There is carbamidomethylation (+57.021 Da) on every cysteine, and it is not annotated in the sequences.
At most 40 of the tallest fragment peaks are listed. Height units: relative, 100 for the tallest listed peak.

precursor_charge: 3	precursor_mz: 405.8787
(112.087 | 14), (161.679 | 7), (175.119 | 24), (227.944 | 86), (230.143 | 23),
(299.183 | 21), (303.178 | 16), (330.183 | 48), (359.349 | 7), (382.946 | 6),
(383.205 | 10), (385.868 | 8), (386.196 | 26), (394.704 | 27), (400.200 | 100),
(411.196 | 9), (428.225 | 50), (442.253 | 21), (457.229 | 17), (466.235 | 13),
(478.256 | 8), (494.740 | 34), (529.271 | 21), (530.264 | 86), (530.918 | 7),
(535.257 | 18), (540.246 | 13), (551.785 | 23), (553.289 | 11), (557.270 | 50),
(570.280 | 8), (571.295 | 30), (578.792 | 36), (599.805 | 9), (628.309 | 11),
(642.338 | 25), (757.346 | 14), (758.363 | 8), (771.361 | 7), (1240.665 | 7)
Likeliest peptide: RAAEEAERQR (confidence 99%)
Molecular formula: C47H82N20O18 | Calculated monoisotopic mass: 1214.6116 Da | Precursor error: +2.2 ppm | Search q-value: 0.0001 | Precursor neutral mass: 1214.614 Da
Peak annotations: 175.119 y(1), 303.178 y(2), 230.143 y(3)++, 330.183 y(5)++, 394.704 y(6)++, 494.740 y(8)++, 530.264 y(9)++, 299.183 b(3), 428.225 b(4), 557.270 b(5), 628.309 b(6), 757.346 b(7), 457.229 b(8)++, 442.253 y(3)-NH3, 571.295 y(4)-NH3, 642.338 y(5)-NH3, 386.196 y(6)-NH3++, 411.196 b(4)-NH3, 540.246 b(5)-NH3, 529.271 a(5), 400.200 p-NH3+++, 112.087 imm R-NH3

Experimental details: Organisms in this study: Mus musculus and Heterocephalus glaber. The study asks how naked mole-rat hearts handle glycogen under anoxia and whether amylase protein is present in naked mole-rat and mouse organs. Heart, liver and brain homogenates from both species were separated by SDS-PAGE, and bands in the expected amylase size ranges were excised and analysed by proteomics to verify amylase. Tissue homogenized in RIPA, SDS-PAGE, gel bands (22-65 kDa) excised, reduced, alkylated, trypsin digested, StageTip cleanup; nanoLC C18 on Orbitrap Exploris 480 with FAIMS (-40/-60 V), DDA top 12. Recorded for this sample: extract: in-gel tryptic digest. The protease used was trypsin. Mass spectrometer: Orbitrap Exploris 480. Fragmentation method: HCD.